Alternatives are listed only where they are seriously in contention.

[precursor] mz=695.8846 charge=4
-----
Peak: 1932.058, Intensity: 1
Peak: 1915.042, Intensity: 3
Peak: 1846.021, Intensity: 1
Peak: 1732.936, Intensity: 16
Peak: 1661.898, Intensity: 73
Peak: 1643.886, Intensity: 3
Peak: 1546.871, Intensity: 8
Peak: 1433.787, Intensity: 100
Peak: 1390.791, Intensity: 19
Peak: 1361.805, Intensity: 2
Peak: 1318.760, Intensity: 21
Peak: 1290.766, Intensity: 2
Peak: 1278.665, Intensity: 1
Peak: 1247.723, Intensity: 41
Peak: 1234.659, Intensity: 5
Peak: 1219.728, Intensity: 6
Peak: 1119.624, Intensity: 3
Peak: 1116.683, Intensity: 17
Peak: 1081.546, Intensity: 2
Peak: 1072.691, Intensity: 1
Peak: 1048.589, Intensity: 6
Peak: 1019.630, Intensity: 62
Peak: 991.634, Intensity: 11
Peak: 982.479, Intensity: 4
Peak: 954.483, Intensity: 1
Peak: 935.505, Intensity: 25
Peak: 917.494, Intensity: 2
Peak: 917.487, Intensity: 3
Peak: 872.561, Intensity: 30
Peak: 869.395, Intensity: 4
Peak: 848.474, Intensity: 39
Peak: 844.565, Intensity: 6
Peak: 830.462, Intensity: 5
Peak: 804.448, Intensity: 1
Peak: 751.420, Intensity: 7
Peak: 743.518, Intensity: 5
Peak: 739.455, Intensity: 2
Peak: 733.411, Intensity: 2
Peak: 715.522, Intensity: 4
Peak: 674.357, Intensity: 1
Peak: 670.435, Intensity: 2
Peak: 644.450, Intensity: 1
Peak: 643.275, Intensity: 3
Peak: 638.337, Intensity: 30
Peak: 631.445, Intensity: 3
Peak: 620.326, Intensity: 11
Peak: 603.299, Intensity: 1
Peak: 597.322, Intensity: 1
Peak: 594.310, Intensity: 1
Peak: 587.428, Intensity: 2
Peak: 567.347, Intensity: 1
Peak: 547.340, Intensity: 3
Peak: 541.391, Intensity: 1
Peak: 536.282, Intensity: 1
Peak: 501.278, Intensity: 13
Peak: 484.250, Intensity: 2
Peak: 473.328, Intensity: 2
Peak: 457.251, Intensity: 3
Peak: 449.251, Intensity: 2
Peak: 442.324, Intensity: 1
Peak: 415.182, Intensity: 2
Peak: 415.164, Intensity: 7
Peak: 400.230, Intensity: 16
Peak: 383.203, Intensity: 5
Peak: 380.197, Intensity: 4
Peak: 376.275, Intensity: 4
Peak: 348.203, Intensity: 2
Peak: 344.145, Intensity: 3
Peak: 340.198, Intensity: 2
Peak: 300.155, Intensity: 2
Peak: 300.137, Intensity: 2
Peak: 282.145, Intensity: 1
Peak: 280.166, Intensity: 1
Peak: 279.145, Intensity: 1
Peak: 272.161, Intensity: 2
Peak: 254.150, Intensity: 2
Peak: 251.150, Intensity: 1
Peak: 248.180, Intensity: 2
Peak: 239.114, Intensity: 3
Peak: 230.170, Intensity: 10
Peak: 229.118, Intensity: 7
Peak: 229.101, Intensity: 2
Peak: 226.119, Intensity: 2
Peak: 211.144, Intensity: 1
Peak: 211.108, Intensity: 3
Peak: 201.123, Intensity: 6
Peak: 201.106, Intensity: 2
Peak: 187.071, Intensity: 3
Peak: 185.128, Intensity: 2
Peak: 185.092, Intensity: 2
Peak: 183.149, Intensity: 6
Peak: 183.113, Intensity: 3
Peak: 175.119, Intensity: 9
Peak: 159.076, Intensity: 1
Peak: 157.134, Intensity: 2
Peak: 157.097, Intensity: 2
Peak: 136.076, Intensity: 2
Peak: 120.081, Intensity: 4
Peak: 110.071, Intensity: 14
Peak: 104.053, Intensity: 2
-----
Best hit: (tmt)-K(tmt)GVEFPMADLDALSPIHTPQR
Confidence: 0.99
PTMs: a TMT 6/10/11-plex tag on the N-terminus and a TMT 6/10/11-plex tag on K1 | Formula: C119[13C]8H204N30[15N]2O35S | Precursor error: -0.1 ppm | Share of listed intensity explained: 90% | From protein: TOM1-like protein 2 (TOM1L2, Q6ZVM7) | Protein's organism: Homo sapiens | Order not fixed by the main ion series: P19-Q20
Assignments: y1 at 175.12, y3 at 400.23, y4 at 501.28, y5 at 638.34, y6 at 751.42, y7 at 848.47, y8 at 935.51, y9 at 1048.59, y10 at 1119.62, y11 at 1234.66, b1 at 587.43, b2 at 644.45, b3 at 743.52, b4 at 872.56, b5 at 1019.63, b6 at 1116.68, b7 at 1247.72, b8 at 1318.76, b9 at 1433.79, b10 at 1546.87, b11 at 1661.90, b12 at 1732.94, b13 at 1846.02, y3-NH3 at 383.20, y4-NH3 at 484.25, y5-H2O at 620.33, y6-H2O at 733.41, y7-H2O at 830.46, y8-H2O at 917.49, b11-H2O at 1643.89, b14-H2O at 1915.04, a3 at 715.52, a4 at 844.57, a5 at 991.63, a7 at 1219.73, a8 at 1290.77, int. GV at 157.10, int. AL-CO at 157.13, int. AD-CO at 159.08, int. LS-H2O at 183.11, int. PI-CO at 183.15, int. SP at 185.09, int. AL at 185.13, int. AD at 187.07, int. PM-CO at 201.11, int. LS at 201.12, int. VE-H2O at 211.11, int. PI at 211.14, int. PQ at 226.12, int. PM at 229.10, int. VE at 229.12, int. HT at 239.11, int. IH at 251.15, int. ALS-H2O at 254.15, int. ALS at 272.16, int. PMA at 300.14, int. ADL at 300.16, int. DLD at 344.15, int. PIH at 348.20, int. PMAD at 415.16, int. ADLD at 415.18, int. PIHT at 449.25, int. PMADLD at 643.28, int. PIHTPQ at 674.36, imm. M at 104.05, imm. H at 110.07, imm. F at 120.08, cleaved tag at 230.17

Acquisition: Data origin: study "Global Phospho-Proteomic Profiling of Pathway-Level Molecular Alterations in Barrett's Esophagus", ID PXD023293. Sample species: Homo sapiens. Experimental condition: material: esophageal biopsy; multiplexed: Barrett's esophagus, paired adjacent normal and non-Barrett's control biopsies. The peptides come from proteins digested with trypsin. Measured on Q Exactive HF-X. Peaks come from MaxQuant's processed lists, in which most multiply charged fragments are given as 1+.